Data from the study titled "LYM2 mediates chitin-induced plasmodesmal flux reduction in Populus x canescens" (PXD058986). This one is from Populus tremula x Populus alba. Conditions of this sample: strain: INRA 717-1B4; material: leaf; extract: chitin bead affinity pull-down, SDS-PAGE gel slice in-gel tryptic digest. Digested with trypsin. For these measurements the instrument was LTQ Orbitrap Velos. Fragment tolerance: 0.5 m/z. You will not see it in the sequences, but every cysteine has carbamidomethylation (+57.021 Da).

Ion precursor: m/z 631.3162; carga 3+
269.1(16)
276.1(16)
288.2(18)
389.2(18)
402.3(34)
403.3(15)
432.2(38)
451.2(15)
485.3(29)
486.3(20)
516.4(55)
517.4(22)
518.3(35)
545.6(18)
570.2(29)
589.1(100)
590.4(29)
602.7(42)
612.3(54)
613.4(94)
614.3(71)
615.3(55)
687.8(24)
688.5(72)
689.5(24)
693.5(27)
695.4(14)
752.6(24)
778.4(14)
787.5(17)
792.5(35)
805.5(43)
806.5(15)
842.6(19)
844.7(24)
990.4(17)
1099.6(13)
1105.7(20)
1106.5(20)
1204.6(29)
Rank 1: GFSIDDAVGQDVVAELTR - 99%
Modified residues: none
Molecular formula: C81H130N22O30
Share of listed intensity explained: 41%
Cleavages seen: 9 of 17
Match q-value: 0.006
Neutral mass: 1890.927 Da
Residues whose order the peaks leave open: G1-F2, S3-V8, G9-Q10, T17-R18
Fragment matches: 276.1 y(2) | 389.2 y(3) | 518.3 y(4) | 589.1 y(5) | 602.7 b(12)++ | 687.8 b(14)++ | 688.5 y(6) | 689.5 y(6) M+1 | 752.6 b(15)++ | 787.5 y(7) | 805.5 b(8) | 806.5 b(8) M+1 | 844.7 y(16)++ | 990.4 b(10) | 1105.7 b(11) | 1204.6 b(12)